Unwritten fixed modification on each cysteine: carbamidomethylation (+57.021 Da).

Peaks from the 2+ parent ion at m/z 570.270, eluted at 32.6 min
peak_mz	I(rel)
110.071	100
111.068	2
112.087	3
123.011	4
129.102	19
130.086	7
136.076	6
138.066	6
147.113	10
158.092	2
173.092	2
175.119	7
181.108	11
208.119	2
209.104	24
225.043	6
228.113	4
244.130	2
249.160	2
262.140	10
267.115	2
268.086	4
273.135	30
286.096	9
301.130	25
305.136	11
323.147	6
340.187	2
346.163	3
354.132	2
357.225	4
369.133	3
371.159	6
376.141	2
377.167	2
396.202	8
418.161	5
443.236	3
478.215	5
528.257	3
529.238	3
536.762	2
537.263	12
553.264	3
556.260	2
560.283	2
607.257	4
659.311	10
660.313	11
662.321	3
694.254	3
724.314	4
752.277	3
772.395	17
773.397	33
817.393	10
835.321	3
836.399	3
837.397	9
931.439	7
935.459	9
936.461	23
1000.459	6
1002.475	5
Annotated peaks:
147.11 y1 +K
262.14 y2 +D
377.17 y3 +D
478.22 y4 +T
607.26 y5 +E
817.39 y7 +PI
931.44 y8 +N
1002.48 y9 +A
209.10 b2 +HA
323.15 b3 +N
662.32 b6 +PIE
129.10 y1-H2O
130.09 y1-NH3
244.13 y2-H2O
305.14 b3-H2O
181.11 a2
340.19 int(PIE)
556.26 int(PIETD)
110.07 imm(H)
Hits:
- HANPIETDDK: very high
Modifications: none; Formula: C47H74N14O19; Bonds covered: 8 of 9; Cleavage: one end was not made by the enzyme

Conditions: Enzymatic digestion was performed using trypsin. These are HCD spectra acquired on Orbitrap Exploris 480.